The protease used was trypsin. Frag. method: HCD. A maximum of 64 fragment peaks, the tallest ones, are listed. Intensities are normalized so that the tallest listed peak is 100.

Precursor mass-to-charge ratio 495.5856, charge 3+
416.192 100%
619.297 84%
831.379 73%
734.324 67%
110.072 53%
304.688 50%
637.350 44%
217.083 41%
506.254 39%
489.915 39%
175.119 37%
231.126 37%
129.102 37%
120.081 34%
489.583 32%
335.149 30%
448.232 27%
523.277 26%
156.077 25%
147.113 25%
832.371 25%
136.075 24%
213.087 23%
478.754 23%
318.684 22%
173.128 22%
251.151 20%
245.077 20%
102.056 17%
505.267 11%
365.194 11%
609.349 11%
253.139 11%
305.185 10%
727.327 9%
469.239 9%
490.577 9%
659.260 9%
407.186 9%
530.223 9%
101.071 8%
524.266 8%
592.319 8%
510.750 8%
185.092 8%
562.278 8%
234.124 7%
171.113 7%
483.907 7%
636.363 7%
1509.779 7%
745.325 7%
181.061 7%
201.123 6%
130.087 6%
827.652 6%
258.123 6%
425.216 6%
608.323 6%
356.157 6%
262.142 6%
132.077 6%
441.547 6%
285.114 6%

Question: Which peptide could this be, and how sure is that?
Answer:
1) QFKHLPDGNIC(cam)R | 0.99

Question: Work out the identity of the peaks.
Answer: 101.071 a1, 110.072 immonium H, 120.081 immonium F, 175.119 y1, 185.092 internal PD-CO, 213.087 internal PD, 251.151 internal HL, 258.123 b2-H2O, 262.142 b4-H2O++, 318.684 b5-H2O++, 335.149 y2, 407.186 y7-H2O++, 416.192 y7++, 425.216 b7-NH3++, 448.232 y3, 489.583 precursor-H2O+++, 489.915 precursor-NH3+++, 510.750 b9-NH3++, 523.277 b4-H2O, 524.266 b4-NH3, 562.278 y4, 619.297 y5, 636.363 b5-H2O, 637.350 b5-NH3, 734.324 y6, 831.379 y7

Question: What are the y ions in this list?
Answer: y1, y2, y3, y4, y5, y6 and y7.

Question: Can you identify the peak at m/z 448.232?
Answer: The ion at m/z 448.232 is y3, corresponding to the last 3 residues (ICR), charge 1+.

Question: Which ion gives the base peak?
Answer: The identity of the m/z 416.192 peak is y7++: the last 7 residues (PDGNICR), charge 2+.

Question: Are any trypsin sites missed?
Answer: The chain stayed uncut after K3, which makes 1.